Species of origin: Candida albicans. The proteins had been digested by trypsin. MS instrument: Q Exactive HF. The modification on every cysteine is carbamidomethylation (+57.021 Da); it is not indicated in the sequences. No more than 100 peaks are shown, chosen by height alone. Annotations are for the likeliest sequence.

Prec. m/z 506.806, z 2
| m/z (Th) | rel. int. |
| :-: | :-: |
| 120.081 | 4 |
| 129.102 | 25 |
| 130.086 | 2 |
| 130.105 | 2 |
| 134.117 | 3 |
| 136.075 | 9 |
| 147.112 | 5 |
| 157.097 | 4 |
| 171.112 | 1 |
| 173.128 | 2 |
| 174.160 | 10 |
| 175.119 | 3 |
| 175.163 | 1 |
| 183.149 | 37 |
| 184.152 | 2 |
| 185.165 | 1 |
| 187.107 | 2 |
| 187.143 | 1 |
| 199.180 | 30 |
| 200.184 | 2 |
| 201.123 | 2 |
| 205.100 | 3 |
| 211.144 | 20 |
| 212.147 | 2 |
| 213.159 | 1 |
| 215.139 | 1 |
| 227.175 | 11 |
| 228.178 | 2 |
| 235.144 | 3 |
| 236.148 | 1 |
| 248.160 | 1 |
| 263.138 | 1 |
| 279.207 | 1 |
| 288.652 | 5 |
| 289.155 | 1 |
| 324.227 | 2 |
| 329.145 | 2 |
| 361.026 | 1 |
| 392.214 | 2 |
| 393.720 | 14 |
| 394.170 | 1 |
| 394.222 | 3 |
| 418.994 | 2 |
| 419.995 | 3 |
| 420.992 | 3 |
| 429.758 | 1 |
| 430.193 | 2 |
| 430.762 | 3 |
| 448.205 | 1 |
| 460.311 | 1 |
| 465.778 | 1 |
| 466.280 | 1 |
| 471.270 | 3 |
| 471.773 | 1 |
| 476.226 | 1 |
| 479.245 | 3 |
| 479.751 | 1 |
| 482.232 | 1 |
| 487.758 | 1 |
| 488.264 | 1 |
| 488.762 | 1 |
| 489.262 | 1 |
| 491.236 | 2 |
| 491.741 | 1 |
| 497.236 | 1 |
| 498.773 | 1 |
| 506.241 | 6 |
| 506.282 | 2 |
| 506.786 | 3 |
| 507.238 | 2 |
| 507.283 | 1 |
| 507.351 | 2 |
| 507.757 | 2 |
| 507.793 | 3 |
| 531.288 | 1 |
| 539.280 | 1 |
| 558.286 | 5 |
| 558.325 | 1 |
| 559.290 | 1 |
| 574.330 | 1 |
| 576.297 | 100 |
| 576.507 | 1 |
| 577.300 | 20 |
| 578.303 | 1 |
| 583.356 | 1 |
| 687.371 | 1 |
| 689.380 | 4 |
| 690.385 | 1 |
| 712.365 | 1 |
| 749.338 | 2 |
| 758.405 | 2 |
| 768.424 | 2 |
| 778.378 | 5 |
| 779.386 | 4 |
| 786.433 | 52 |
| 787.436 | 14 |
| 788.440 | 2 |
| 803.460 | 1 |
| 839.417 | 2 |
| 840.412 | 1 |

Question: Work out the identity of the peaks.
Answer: 576.297 (y_6), 786.433 (y_8), 183.149 (int LP-CO), 199.180 (a_2), 129.102 (y_1-H2O), 211.144 (int LP), 577.300 (y_6 isotope), 787.436 (y_8 isotope), 393.720 (y_8++), 227.175 (b_2), 288.652 (y_6++), 147.112 (y_1), 558.286 (y_6-H2O), 689.380 (y_7), 394.222 (y_8++ isotope), 479.245 (y_5), 184.152 (int LP-CO isotope), 200.184 (a_2 isotope), 329.145 (int PSGS), 130.105 (y_1-H2O isotope), 788.440 (y_8 2nd isotope), 768.424 (y_8-H2O), 392.214 (y_4), 324.227 (b_3), 228.178 (b_2 isotope), 212.147 (int LP isotope), 430.193 (int PSGST), 130.086 (y_1-NH3), 559.290 (y_6-H2O isotope), 539.280 (int PIPSGS), 289.155 (y_6++ isotope), 578.303 (y_6 2nd isotope), 248.160 (y_2), 690.385 (y_7 isotope)

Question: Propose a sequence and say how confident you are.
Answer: ILPIPSGSTK (firm)

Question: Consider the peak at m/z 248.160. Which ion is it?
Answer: The peak at m/z 248.160 comes from y_2, that is, the last 2 residues (TK), charge 1+.